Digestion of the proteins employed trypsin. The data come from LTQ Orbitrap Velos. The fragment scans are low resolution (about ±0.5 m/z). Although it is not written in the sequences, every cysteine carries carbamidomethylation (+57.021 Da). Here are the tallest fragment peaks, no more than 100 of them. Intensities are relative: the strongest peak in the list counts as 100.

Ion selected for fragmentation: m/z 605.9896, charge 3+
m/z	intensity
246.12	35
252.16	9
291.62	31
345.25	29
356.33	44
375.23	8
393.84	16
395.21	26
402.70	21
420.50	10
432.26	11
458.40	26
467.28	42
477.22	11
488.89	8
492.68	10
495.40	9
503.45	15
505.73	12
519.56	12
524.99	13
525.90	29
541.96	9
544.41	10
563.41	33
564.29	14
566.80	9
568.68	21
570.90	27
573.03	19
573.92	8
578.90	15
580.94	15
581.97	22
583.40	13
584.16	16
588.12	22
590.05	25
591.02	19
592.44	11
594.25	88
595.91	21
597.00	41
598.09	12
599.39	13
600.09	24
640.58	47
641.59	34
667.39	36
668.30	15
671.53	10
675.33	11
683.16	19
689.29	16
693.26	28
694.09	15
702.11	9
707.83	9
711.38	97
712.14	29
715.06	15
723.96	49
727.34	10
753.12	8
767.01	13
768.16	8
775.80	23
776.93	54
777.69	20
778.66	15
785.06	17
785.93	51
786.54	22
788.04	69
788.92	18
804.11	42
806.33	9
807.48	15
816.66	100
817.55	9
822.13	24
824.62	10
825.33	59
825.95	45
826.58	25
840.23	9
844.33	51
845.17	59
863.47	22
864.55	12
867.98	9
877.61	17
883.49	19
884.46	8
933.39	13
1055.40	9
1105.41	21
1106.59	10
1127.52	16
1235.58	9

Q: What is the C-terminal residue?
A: Arginine (R)

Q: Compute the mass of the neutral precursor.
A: The value is 1814.947 Da, the product of (m/z − 1.00728) and 3.

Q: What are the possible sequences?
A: {"KLKLDGLDEDGEKEAR": 0.99}

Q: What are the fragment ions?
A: y2+ at 246.12; y3+ at 375.23; y4+ at 503.45; y6+ at 689.29; y7+ at 804.11; y8+ at 933.39; y8++ at 467.28; y9++ at 524.99; y12++ at 667.39; y13++ at 723.96; y14++ at 788.04; y15++ at 844.33; y15+++ at 563.41; b8+ at 883.49; b10+ at 1127.52; b14++ at 785.93; b14-H2O++ at 776.93; prec-H2O+++ at 600.09; b8+ isotope at 884.46

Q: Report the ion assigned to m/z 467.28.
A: m/z 467.28 is labelled y8++, which refers to the last 8 residues (EDGEKEAR), charge 2+.

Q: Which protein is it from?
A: Alpha-2-macroglobulin receptor-associated protein (LRPAP1, P30533), residues 95 to 110.

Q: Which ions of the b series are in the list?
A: b8, b10 and b14.

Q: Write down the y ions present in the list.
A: y2, y3, y4, y6, y7, y8, y9, y12, y13, y14 and y15.